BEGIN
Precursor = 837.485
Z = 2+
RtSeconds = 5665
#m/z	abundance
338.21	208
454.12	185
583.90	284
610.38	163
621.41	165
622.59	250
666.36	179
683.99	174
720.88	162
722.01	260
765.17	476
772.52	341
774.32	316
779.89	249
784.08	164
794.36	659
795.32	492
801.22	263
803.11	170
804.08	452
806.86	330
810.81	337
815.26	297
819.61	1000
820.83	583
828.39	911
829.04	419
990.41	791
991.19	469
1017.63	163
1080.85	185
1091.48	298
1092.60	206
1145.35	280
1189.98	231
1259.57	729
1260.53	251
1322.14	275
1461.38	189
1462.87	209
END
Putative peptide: LVDSPATPIWQLISK[Label:13C(6)]
Estimated confidence: 55%
Measured neutral mass: 1672.955 Da
Fragment annotation:
precursor-H2O^2: 828.39
y8: 990.41
y11: 1259.57
y9: 1091.48
y11 13C: 1260.53
y9 13C: 1092.60
b7-H2O: 666.36
b7: 683.99
y11-H2O^2: 621.41

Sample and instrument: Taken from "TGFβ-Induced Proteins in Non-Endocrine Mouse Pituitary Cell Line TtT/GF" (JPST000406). The sample comes from Mus musculus. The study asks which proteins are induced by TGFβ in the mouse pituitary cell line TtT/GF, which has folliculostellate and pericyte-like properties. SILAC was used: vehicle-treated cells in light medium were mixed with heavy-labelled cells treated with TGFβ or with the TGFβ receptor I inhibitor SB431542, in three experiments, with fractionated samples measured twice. Sample details: strain: TtT/GF; material: cultured cells; silac mix: vehicle (light) and SB431542 TGFβ receptor I inhibitor (heavy); fraction: fraction 14. enzyme=trypsin. Run on LTQ Orbitrap. The fragment scans are low resolution (about ±0.5 m/z).